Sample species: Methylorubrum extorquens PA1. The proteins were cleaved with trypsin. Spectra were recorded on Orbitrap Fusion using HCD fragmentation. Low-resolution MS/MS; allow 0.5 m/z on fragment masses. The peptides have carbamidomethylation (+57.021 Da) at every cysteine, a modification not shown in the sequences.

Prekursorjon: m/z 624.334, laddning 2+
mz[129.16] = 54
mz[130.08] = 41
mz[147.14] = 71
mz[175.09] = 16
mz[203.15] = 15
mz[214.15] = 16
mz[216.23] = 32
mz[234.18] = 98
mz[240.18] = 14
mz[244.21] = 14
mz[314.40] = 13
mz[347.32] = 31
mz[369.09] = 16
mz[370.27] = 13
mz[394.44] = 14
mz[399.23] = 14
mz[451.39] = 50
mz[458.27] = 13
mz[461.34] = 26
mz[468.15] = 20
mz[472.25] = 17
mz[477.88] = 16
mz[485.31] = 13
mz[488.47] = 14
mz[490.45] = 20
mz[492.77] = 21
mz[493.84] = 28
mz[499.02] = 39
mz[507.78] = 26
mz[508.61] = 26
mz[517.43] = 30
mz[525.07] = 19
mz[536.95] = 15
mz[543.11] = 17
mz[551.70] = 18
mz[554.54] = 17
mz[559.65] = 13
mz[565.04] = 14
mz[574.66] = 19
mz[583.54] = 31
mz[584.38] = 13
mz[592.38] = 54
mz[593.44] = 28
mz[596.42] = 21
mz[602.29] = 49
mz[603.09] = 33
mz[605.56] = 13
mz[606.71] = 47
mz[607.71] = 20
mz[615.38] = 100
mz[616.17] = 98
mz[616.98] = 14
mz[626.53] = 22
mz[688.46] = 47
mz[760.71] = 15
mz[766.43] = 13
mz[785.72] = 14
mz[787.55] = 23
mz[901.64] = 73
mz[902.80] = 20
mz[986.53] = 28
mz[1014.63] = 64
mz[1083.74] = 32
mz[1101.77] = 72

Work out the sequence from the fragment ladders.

The precursor, m/z 624.334 with charge state 2+, has neutral mass 1246.653 Da.

We read the y series from the C-terminus, starting from water plus a proton (19.018):
y1 147.14: +128.12 = K/Q
y2 234.18: +87.04 = S
y3 347.32: +113.14 = L/I
y4 461.34: +114.02 = N
From the final y ion to the whole peptide (MH+): 786.32 = a gap (residues unknown)

b series, reading in from the N-terminus, initial value a proton (1.007):
b2 203.15: +202.14 = maybe A + M, or D + S, or T + T; order not shown
b4 488.47: +285.32 = maybe E + R, or V + W; order not shown
b6 688.46: +199.99 = maybe A + E, or L/I + S, or T + V; order not shown
b7 787.55: +99.09 = V
b8 901.64: +114.09 = N
b9 1014.63: +112.99 = L/I
b10 1101.77: +87.14 = S
Delta mass, final b ion to full peptide (MH+ minus water): 127.88 = K/Q

Result: <202.14><285.32><199.99>VNLS(K/Q), incomplete where a mass is shown. Mass does not tell L from I, so L stands for either.

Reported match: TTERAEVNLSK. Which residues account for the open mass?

The gap of 202.14 is TT, calculated 202.095.
The gap of 285.32 is ER, calculated 285.144.
The gap of 199.99 is AE, calculated 200.080.
Peptide mass: 1246.652 Da (calculated).

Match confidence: secure
Interpreted peaks: 129.16 y1-H2O, 147.14 y1, 203.15 b2, 216.23 y2-H2O, 234.18 y2, 347.32 y3, 394.44 b7++, 451.39 b8++, 461.34 y4, 488.47 b4, 615.38 precursor-H2O++, 688.46 b6, 787.55 b7, 901.64 b8, 902.80 b8 isotope, 1014.63 b9, 1101.77 b10